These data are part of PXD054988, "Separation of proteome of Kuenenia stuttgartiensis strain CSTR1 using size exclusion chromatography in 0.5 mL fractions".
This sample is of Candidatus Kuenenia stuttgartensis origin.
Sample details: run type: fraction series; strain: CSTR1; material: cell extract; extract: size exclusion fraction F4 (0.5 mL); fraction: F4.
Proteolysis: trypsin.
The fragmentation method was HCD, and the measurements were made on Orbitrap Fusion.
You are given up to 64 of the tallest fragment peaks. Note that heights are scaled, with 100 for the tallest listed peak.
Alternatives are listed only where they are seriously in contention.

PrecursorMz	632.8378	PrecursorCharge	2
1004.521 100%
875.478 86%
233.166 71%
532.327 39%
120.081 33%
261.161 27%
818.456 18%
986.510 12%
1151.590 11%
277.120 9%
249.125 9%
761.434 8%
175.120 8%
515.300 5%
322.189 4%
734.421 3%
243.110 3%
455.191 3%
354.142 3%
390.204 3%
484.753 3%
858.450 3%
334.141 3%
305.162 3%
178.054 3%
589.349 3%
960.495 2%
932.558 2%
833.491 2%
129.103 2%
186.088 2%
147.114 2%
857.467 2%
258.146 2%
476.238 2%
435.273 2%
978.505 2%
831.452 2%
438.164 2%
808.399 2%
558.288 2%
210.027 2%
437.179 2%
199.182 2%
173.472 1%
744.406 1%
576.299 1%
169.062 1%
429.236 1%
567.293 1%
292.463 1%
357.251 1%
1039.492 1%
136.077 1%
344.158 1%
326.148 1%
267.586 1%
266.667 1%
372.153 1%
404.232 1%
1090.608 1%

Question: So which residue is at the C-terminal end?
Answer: R = arginine.

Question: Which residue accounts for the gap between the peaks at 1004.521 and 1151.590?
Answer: Here the gap is 147.069, a match for phenylalanine (F) with its residue mass of 147.068.

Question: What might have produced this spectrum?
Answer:
1. LFEGGQTPLFR (prob. 0.99)

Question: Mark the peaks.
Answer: 175.12 = y1, 322.19 = y2, 435.27 = y3, 532.33 = y4, 761.43 = y6, 818.46 = y7, 875.48 = y8, 1004.52 = y9, 1151.59 = y10, 576.30 = y10(2+), 261.16 = b2, 390.20 = b3, 305.16 = y2-NH3, 515.30 = y4-NH3, 744.41 = y6-NH3, 857.47 = y8-H2O, 858.45 = y8-NH3, 429.24 = y8-H2O(2+), 986.51 = y9-H2O, 567.29 = y10-H2O(2+), 233.17 = a2, 186.09 = int(GQ), 243.11 = int(GGQ), 249.13 = int(FE-CO), 277.12 = int(FE), 334.14 = int(FEG), 344.16 = int(GGQT), 372.15 = int(EGGQ), 120.08 = immonium F

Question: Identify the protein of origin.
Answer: Large ribosomal subunit protein uL15 (rplO, Q1Q158, Kuenenia stuttgartiensis), residues 49 to 59.

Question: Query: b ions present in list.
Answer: b2 and b3.

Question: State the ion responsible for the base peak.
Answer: The peak at m/z 1004.521 comes from y9, that is, the last 9 residues (EGGQTPLFR), charge 1+.